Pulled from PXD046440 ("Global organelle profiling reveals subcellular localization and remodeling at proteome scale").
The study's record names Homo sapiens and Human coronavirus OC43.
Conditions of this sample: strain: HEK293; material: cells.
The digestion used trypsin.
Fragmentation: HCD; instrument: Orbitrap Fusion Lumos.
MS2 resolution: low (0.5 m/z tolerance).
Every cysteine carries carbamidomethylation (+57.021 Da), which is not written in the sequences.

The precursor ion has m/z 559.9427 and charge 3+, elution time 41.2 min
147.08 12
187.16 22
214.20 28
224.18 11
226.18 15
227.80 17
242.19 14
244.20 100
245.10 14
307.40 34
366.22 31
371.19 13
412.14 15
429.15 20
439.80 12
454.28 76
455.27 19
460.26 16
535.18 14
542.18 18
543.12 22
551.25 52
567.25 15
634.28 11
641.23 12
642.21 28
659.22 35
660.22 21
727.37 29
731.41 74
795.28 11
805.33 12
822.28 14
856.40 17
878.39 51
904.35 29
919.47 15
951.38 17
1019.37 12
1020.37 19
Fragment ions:
m/z 244.20: y_2
m/z 454.28: y_4
m/z 659.22: b_5
m/z 727.37: y_6
m/z 642.21: b_5-NH3
m/z 543.12: b_4-NH3
m/z 429.15: b_3
m/z 455.27: y_4 13C
m/z 542.18: b_4-H2O
m/z 951.38: b_7
m/z 227.80: y_4 2+
m/z 856.40: y_7
m/z 567.25: y_5
m/z 412.14: b_3-NH3 or b_6 2+
m/z 226.18: y_2-H2O
m/z 822.28: b_6
m/z 1019.37: y_8
m/z 641.23: b_5-H2O
m/z 805.33: b_6-NH3
m/z 147.08: y_1
Candidate peptides:
1) QYHMVYECIPLPK, 99%
Modifications: only the fixed ones
Formula: C77H116N18O20S2
Theoretical neutral mass: 1676.8055 Da
Cleavages seen: 8 of 12
Protein match: CWF19-like protein 2 (CWF19L2, Q2TBE0)
Position in protein: 763-775
Taxon: Homo sapiens
Measured neutral mass: 1676.806 Da
Order taken from the database: Q1-H3, M4-V5, P10-L11